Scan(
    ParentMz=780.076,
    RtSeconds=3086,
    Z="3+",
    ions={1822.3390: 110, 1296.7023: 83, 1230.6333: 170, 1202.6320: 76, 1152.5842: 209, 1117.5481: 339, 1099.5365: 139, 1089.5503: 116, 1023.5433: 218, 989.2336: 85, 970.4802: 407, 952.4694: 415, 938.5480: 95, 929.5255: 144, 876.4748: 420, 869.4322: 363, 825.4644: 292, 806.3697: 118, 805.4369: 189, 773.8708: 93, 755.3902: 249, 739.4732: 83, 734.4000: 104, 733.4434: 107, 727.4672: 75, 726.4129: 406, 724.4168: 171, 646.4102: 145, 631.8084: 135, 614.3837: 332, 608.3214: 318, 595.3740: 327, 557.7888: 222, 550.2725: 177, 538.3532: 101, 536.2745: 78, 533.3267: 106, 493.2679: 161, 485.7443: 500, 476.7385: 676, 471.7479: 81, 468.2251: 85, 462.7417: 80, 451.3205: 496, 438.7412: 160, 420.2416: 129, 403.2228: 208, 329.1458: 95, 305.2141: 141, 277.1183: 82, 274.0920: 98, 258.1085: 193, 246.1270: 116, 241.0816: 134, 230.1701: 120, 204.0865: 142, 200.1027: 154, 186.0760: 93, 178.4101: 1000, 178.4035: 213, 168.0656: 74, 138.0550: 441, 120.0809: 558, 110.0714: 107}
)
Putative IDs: {"[+304.2071]-ESVNAAFEM[+15.9949]TLTEGSK[+304.2071]": 0.99}
Theoretical neutral mass: 2337.2019 Da
Explained intensity: 25%
Backbone bonds with an ion: 11 of 15
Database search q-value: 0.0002
Organism: Homo sapiens
Precursor neutral mass: 2337.206 Da
Order not fixed by the main ion series: E1-N4, M9-T10
Ion assignments: 120.0809 F immonium; 305.2141 cleaved tag; 451.3205 y1; 538.3532 y2; 595.3740 y3; 724.4168 y4; 734.4000 b4; 805.4369 b5; 825.4644 y5; 876.4748 b6; 938.5480 y6; 1023.5433 b7; 1152.5842 b8

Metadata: Species: Homo sapiens. Recorded for this sample: strain: HCT116; material: cell lysate; extract: soluble fraction after 48-58 °C heat gradient; multiplexed treatments: water control, O-acetyl-ADP-ribose, ADP-ribose, nicotinamide, NAD, AMP (1 mM each). The proteins underwent trypsin digestion. Fragment spectra were generated by HCD and measured on Orbitrap Fusion Lumos.